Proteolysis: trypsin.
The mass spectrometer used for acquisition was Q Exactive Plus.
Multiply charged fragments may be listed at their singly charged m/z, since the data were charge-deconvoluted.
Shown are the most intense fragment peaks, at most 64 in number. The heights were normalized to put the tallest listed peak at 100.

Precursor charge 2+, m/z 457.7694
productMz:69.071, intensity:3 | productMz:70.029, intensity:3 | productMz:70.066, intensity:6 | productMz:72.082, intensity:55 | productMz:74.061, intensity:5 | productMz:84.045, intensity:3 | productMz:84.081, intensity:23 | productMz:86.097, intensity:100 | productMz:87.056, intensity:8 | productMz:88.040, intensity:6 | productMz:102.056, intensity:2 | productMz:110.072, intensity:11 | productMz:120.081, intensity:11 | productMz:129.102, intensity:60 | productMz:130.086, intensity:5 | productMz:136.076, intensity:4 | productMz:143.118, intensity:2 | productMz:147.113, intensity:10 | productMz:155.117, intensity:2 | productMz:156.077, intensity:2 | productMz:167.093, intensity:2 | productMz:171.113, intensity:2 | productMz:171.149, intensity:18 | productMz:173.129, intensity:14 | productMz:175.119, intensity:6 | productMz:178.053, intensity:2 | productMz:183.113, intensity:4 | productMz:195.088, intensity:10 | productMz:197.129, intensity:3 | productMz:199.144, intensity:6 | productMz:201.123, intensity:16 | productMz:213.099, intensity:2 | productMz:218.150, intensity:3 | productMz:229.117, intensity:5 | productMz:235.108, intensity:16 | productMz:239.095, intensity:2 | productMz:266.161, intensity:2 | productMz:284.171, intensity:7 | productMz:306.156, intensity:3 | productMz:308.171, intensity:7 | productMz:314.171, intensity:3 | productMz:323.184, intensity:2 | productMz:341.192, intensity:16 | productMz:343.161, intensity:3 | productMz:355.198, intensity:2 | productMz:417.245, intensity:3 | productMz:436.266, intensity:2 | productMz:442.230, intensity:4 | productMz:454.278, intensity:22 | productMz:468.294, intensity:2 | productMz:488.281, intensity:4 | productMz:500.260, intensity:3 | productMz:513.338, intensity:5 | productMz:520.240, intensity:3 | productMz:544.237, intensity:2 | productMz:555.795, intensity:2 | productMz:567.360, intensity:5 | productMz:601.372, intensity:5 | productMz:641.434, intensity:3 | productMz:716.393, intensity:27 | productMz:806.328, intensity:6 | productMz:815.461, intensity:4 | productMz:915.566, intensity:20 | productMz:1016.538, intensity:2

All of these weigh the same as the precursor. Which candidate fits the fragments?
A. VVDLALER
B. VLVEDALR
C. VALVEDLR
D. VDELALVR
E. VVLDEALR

Result: A, VVDLALER.

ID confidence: 99%
Peak assignments: 72.08 (Imm-V), 84.05 (Imm-E-H2O), 86.10 (Imm-L/I), 88.04 (Imm-D), 102.06 (Imm-E), 171.15 (a2), 175.12 (y1), 199.14 (b2), 314.17 (b3), 417.25 (y3), 488.28 (y4), 601.37 (y5), 716.39 (y6), 815.46 (y7)